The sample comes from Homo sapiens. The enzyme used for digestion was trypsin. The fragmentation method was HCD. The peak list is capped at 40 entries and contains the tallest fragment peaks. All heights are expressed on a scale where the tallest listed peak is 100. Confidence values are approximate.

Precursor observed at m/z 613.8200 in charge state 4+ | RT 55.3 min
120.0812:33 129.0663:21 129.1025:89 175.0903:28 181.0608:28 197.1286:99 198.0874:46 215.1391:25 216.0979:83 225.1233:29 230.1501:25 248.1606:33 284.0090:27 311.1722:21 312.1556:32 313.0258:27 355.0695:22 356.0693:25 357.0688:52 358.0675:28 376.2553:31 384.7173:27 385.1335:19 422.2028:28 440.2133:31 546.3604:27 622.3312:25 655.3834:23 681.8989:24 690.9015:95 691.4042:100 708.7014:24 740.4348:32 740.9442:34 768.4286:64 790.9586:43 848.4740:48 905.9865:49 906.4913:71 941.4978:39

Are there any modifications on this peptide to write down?
Yes, the peptide bears cyclisation to pyroglutamate on the N-terminus.

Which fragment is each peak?
y2: 248.1606
y3: 376.2553
y5: 546.3604
y11²⁺: 655.3834
y12²⁺: 690.9015
y13²⁺: 740.4348
y14²⁺: 790.9586
y15²⁺: 848.4740
y16²⁺: 905.9865
y17²⁺: 941.4978
b2: 225.1233
b3: 312.1556
b4: 440.2133
y1-H2O: 129.1025
y2-H2O: 230.1501
y12-H2O²⁺: 681.8989
b4-H2O: 422.2028
a2: 197.1286
int(SQ-H2O): 198.0874
int(SQ): 216.0979
y12²⁺ M+1: 691.4042
y16²⁺ M+1: 906.4913

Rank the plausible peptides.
{"(-17.03)-QISQMADDTVAELDRHLAVKTK": "99%"}

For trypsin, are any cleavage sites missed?
After R15 and K20; 2 in total.